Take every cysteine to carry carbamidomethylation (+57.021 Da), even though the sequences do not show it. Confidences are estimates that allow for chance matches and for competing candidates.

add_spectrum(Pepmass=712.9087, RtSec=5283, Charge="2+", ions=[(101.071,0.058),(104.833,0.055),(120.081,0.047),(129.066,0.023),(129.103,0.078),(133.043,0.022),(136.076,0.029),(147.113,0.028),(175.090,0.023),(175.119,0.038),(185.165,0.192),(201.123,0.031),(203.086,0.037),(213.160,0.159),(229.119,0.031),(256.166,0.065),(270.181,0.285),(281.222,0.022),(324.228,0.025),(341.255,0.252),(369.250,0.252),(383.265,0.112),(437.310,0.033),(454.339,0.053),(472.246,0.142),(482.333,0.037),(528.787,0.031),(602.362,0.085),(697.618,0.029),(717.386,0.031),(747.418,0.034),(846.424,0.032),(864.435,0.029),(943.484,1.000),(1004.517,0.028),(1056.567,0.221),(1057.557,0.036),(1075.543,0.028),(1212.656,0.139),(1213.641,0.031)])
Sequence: LVGVIPEDQSVLR, 99%
Monoisotopic mass: 1423.8035 Da
Intensity explained: 79%
Bonds covered: 8 of 12
Protein: Septum site-determining protein MinD (minD, P0AEZ5)
Organism: Escherichia coli
Observed mass: 1423.803 Da
Order not fixed by the main ion series: L1-V2, Q9-L12
Marked peaks:
| m/z | ion |
|---|---|
| 101.071 | imm Q |
| 175.119 | y1 |
| 185.165 | a2 |
| 213.160 | b2 |
| 256.166 | internal VGV |
| 270.181 | b3 |
| 341.255 | a4 |
| 369.250 | b4 |
| 454.339 | a5 |
| 472.246 | y8++ |
| 482.333 | b5 |
| 528.787 | y9++ |
| 602.362 | y5 |
| 717.386 | y6 |
| 846.424 | y7 |
| 943.484 | y8 |
| 1056.567 | y9 |
| 1212.656 | y11 |

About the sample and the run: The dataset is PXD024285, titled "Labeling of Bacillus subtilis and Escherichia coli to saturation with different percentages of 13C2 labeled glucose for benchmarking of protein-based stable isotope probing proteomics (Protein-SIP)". Organisms in this study: Escherichia coli and Bacillus subtilis subsp. subtilis 6051-HGW. Sample details: strain: K12; material: cells; medium: M9 minimal medium with glucose; treatment: glucose-2-13C labeling; dose: 0% 13C2 glucose (natural abundance). Proteins were cut into peptides with trypsin. Note that the data were acquired on Q Exactive Plus with HCD fragmentation.